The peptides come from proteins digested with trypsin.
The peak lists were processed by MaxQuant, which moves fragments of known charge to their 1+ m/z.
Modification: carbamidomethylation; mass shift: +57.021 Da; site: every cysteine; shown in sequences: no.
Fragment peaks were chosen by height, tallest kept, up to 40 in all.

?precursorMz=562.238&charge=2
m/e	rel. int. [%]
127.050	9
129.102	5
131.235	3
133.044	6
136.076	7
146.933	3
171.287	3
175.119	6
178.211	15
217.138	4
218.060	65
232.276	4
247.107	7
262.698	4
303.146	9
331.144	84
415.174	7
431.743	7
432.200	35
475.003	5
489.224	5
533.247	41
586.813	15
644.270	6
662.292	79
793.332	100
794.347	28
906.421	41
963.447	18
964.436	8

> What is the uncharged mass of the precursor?
Neutral mass: 1122.461 Da; formula: (m/z − 1.00728) × 2.

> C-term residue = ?
R, that is, arginine.

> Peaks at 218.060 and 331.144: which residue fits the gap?
The separation is 113.084, consistent with leucine or isoleucine (L/I) at residue mass 113.084.

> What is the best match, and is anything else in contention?
CGLMETPCR, probability 0.99

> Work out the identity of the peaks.
133.044 a1, 175.119 y1, 218.060 b2, 303.146 a3, 331.144 b3, 415.174 y3-NH3, 432.200 y3, 533.247 y4, 662.292 y5, 793.332 y6, 906.421 y7, 963.447 y8

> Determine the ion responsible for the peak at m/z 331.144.
The ion b3 accounts for m/z 331.144: the first 3 residues (CGL), charge 1+.

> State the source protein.
Sortilin-related receptor (LOC113495973, A0A7E5VR08, Trichoplusia ni), residues 1589 to 1597.

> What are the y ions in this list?
y1, y3, y4, y5, y6, y7 and y8.